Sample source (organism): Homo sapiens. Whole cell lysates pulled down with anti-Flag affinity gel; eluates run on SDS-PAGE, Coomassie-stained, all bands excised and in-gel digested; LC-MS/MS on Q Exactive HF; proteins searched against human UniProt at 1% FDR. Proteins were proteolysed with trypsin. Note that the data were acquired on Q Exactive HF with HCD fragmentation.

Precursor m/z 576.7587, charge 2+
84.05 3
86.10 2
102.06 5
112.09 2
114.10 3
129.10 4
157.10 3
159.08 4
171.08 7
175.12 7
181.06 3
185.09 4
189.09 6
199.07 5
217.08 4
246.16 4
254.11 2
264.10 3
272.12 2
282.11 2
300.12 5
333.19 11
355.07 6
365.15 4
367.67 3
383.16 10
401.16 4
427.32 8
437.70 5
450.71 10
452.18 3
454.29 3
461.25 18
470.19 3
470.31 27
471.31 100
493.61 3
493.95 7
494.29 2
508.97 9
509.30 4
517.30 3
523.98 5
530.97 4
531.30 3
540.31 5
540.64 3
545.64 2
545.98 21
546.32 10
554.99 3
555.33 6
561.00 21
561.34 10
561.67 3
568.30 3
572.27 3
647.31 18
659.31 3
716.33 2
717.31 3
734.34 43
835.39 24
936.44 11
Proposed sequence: ESTTSE[Carbamidomethyl]QSAR
Assignment confidence: 0.90
Alternatives: -
Share of listed intensity explained: 34%
Bond coverage: 8 of 9
Observed mass: 1151.503 Da
Annotation:
| m/z | ion |
|---|---|
| 84.05 | imm E-H2O |
| 102.06 | a1 |
| 112.09 | imm R-NH3 |
| 175.12 | y1 |
| 189.09 | a2 |
| 199.07 | b2-H2O |
| 217.08 | b2 |
| 246.16 | y2 |
| 300.12 | b3-H2O |
| 333.19 | y3 |
| 367.67 | y6 2+ |
| 401.16 | b4-H2O |
| 461.25 | y4 |
| 647.31 | y5 |
| 716.33 | y6-H2O |
| 717.31 | y6-NH3 |
| 734.34 | y6 |
| 835.39 | y7 |
| 936.44 | y8 |